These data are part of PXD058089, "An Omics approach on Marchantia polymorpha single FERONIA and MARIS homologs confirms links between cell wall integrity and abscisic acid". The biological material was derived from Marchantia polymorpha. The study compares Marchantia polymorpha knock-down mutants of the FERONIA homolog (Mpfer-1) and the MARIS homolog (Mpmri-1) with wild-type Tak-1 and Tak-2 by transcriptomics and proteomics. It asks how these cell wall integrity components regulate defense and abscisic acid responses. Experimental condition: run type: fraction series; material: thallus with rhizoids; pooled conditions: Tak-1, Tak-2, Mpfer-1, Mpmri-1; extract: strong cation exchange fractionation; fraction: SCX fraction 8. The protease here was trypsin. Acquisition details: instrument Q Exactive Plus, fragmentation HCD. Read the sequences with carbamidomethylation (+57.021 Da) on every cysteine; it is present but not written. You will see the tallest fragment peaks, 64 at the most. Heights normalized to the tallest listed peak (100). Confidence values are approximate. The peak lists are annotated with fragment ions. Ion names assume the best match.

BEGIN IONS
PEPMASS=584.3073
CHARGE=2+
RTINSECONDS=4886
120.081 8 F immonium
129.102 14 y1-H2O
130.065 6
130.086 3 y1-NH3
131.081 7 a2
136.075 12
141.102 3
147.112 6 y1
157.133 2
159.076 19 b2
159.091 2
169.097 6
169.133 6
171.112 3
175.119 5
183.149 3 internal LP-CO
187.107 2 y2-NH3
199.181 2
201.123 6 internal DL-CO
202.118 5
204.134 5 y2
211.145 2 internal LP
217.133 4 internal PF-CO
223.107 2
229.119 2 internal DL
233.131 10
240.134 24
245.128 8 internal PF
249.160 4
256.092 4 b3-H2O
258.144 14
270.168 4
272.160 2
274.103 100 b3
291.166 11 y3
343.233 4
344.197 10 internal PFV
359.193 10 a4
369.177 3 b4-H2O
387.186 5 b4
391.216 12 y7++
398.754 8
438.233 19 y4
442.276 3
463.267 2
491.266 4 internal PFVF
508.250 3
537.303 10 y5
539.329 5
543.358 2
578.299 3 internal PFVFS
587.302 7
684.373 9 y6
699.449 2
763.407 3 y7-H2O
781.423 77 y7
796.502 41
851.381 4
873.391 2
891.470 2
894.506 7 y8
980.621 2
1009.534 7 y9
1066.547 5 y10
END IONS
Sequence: TGDLPFVFSGK
How sure: 99%
Theoretical neutral mass: 1166.5972 Da; Mass error: +2.5 ppm; Matched intensity: 66%; Bonds covered: 10 of 10; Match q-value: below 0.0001; Neutral mass: 1166.600 Da; Residues the ladder does not order: none